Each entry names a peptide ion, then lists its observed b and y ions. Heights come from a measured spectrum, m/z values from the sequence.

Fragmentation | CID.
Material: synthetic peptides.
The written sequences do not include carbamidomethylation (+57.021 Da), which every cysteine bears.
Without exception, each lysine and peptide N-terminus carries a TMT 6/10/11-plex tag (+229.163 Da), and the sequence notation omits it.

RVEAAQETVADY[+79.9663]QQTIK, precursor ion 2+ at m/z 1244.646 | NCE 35
376.276=21 [y(1)] 386.271=4 [b(1)]
485.340=2 [b(2)] 489.360=8 [y(2)]
590.407=9 [y(3)] 614.382=19 [b(3)]
638.313=2 [y(8)(2+)] 642.859=3 [b(10)(2+)]
685.419=4 [b(4)] 687.847=4 [y(9)(2+)]
700.373=6 [b(11)(2+)] 718.466=4 [y(4)]
738.371=1 [y(10)(2+)] 756.457=9 [b(5)]
821.887=3 [b(12)(2+)] 846.525=3 [y(5)]
866.921=2 [y(12)(2+)] 884.515=14 [b(6)]
885.917=6 [b(13)(2+)] 902.440=8 [y(13)(2+)]
949.946=5 [b(14)(2+)] 1000.470=8 [b(15)(2+)]
1002.480=15 [y(15)(2+)] 1013.558=27 [b(7)]
1052.014=3 [y(16)(2+)] 1057.012=5 [b(16)(2+)]
1089.554=77 [y(6)] 1114.605=17 [b(8)]
1204.581=96 [y(7)] 1213.674=50 [b(9)]
1275.618=20 [y(8)] 1284.711=12 [b(10)]
1374.687=9 [y(9)] 1399.738=100 [b(11)]
1475.734=15 [y(10)] 1604.777=3 [y(11)]
1642.768=3 [b(12)] 1770.826=5 [b(13)]
1803.873=5 [y(13)] 1874.910=12 [y(14)]
1898.885=5 [b(14)]

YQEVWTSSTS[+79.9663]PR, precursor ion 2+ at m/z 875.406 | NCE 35
272.172=100 [y(2)] 393.234=24 [b(1)]
408.168=2 [y(7)(2+)] 439.170=6 [y(3)]
501.208=6 [y(8)(2+)] 521.292=21 [b(2)]
540.218=11 [y(4)] 550.742=9 [y(9)(2+)]
615.264=11 [y(10)(2+)] 627.250=19 [y(5)]
650.335=75 [b(3)] 679.293=10 [y(11)(2+)]
714.282=21 [y(6)] 749.403=97 [b(4)]
815.329=48 [y(7)] 935.482=39 [b(5)]
1001.409=34 [y(8)] 1036.530=38 [b(6)]
1100.477=21 [y(9)] 1123.562=29 [b(7)]
1210.594=9 [b(8)] 1229.520=8 [y(10)]
1311.642=16 [b(9)] 1357.578=4 [y(11)]
1478.640=9 [b(10)] 1575.693=6 [b(11)]

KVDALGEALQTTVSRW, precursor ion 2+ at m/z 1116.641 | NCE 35
448.230=2 [y(3)] 547.299=2 [y(4)]
587.428=24 [b(1)] 621.877=8 [b(8)(2+)]
648.346=3 [y(5)] 678.419=7 [b(9)(2+)]
686.497=10 [b(2)] 742.448=11 [b(10)(2+)]
749.394=5 [y(6)] 792.972=3 [b(11)(2+)]
801.523=100 [b(3)] 843.496=2 [b(12)(2+)]
872.561=12 [b(4)] 877.453=5 [y(7)]
893.030=2 [b(13)(2+)] 936.546=3 [b(14)(2+)]
985.645=14 [b(5)] 990.537=6 [y(8)]
1014.596=34 [b(15)(2+)] 1042.666=6 [b(6)]
1061.574=28 [y(9)] 1171.709=20 [b(7)]
1190.616=4 [y(10)] 1242.746=10 [b(8)]
1247.638=18 [y(11)] 1355.830=9 [b(9)]
1360.722=9 [y(12)] 1431.759=89 [y(13)]
1483.888=8 [b(10)] 1546.786=13 [y(14)]
1584.936=2 [b(11)] 1645.854=15 [y(15)]
1685.984=1 [b(12)] 1785.052=1 [b(13)]
1872.084=1 [b(14)]

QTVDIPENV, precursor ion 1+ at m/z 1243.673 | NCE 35
358.229=1 [b(1)] 458.225=1 [y(4)]
459.276=3 [b(2)] 558.345=6 [b(3)]
673.372=100 [b(4)] 785.404=1 [y(7)]
786.456=86 [b(5)] 883.509=2 [b(6)]
1012.551=8 [b(7)] 1126.594=9 [b(8)]

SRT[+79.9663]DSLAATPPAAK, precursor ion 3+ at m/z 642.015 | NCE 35
308.205=11 [y(4)(2+)] 317.202=2 [b(1)]
327.662=2 [b(3)(2+)] 356.731=99 [y(5)(2+)]
376.276=16 [y(1)] 385.176=6 [b(4)(2+)]
407.255=3 [y(6)(2+)] 428.692=5 [b(5)(2+)]
442.774=3 [y(7)(2+)] 447.313=11 [y(2)]
473.303=6 [b(2)] 478.292=1 [y(8)(2+)]
485.234=8 [b(6)(2+)] 518.350=12 [y(3)]
520.752=22 [b(7)(2+)] 556.271=56 [b(8)(2+)]
578.350=8 [y(10)(2+)] 606.795=55 [b(9)(2+)]
615.403=57 [y(4)] 635.864=12 [y(11)(2+)]
654.317=16 [b(3)] 655.321=11 [b(10)(2+)]
703.848=2 [b(11)(2+)] 712.456=100 [y(5)]
726.371=5 [y(12)(2+)] 739.366=5 [b(12)(2+)]
769.344=6 [b(4)] 774.885=8 [b(13)(2+)]
804.421=3 [y(13)(2+)] 813.503=16 [y(6)]
856.376=2 [b(5)] 884.540=46 [y(7)]
955.577=7 [y(8)] 969.460=2 [b(6)]
1040.498=3 [b(7)] 1068.661=2 [y(9)]
1111.535=5 [b(8)] 1155.693=1 [y(10)]
1212.582=11 [b(9)]